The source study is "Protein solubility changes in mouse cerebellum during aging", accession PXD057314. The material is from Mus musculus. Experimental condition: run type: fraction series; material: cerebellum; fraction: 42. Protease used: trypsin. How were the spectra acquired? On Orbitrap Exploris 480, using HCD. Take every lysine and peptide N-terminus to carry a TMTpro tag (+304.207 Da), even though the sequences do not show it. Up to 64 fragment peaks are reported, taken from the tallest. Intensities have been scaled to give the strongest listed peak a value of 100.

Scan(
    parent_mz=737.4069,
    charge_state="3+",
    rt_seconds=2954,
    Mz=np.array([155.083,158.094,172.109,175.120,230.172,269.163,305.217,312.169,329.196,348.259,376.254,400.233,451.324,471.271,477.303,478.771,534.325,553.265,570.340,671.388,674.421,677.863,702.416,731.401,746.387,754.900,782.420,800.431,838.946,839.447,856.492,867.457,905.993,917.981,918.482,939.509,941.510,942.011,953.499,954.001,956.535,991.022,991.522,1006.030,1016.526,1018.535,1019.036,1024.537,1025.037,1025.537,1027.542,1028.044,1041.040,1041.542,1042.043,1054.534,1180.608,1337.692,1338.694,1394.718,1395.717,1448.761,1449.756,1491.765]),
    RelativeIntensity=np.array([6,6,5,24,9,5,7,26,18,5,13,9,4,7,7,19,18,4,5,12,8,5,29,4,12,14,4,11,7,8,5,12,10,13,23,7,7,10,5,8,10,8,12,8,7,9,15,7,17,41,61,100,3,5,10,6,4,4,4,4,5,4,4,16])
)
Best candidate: ATGPAPGPSVDRETVAAPGR, probability 99%
Chemical formula: C88[13C]7H157N27[15N]2O31; Calculated mass: 2209.1776 Da; Intensity explained: 55%; Order not fixed by the main ion series: P4-A5, P6-G7, P8-D11, P18-G19
Matched peaks:
155.083: internal GP
158.094: y1-NH3
175.120: y1
305.217: tag ion
312.169: y3-NH3
329.196: y3
348.259: a1
376.254: b1
400.233: y4
471.271: y5
477.303: b2
478.771: y9 2+
534.325: b3
553.265: internal PGPSVD
570.340: y6
671.388: y7
674.421: a5
677.863: y13 2+
702.416: b5
731.401: precursor-H2O 3+
746.387: y15-NH3 2+
754.900: y15 2+
782.420: y8-H2O
800.431: y8
838.946: y17 2+
839.447: y17 2+ 13C
856.492: b7
867.457: y18 2+
905.993: b16 2+
917.981: y19 2+
918.482: y19 2+ 13C
939.509: y9-NH3
941.510: b17 2+
942.011: b17 2+ 13C
956.535: y9
1054.534: y10-NH3
1337.692: y13-NH3
1338.694: y13-NH3 13C
1394.718: y14-NH3
1395.717: y14-NH3 13C
1491.765: y15-NH3